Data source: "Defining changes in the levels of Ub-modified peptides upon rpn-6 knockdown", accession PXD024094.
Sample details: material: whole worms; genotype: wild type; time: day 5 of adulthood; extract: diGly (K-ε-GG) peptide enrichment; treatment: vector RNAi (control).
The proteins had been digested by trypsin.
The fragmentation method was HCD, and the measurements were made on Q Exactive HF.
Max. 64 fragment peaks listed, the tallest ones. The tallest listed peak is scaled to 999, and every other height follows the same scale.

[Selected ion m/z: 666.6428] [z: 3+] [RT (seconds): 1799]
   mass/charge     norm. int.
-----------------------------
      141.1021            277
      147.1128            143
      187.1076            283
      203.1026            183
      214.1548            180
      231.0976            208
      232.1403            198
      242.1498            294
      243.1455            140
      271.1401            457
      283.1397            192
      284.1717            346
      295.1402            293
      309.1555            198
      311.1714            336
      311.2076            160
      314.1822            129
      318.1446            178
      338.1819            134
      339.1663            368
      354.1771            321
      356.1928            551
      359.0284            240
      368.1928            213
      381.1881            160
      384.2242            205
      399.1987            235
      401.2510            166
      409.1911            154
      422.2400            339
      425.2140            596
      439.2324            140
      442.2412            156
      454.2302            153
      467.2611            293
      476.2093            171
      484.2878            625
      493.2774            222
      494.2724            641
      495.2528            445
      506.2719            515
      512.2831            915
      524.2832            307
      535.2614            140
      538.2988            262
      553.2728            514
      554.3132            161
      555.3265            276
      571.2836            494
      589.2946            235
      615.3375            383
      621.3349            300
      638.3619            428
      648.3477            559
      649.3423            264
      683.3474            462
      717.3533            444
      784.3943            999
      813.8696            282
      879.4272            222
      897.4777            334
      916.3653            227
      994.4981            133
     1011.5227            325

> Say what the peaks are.
y1 = 147.11, y2 = 284.17, y6 = 683.35, y7 = 784.39, y8 = 897.48, y9 = 1011.52, y15(2+) = 813.87, b7 = 916.37, y9-17 = 994.50, b2-18 = 354.18, b3-18 = 425.21, internal NGV = 271.14

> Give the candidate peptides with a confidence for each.
[+42.0106]-SK[+114.0429]ADENDANLTENGVHK
Confidence: 99%
Close rivals: none

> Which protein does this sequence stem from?
Death domain-containing protein (ikb-1, G5EFS1), residues 2 to 18.

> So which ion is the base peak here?
For m/z 784.3943, the assignment is y7: the last 7 residues (TENGVHK), charge 1+.

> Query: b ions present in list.
b7.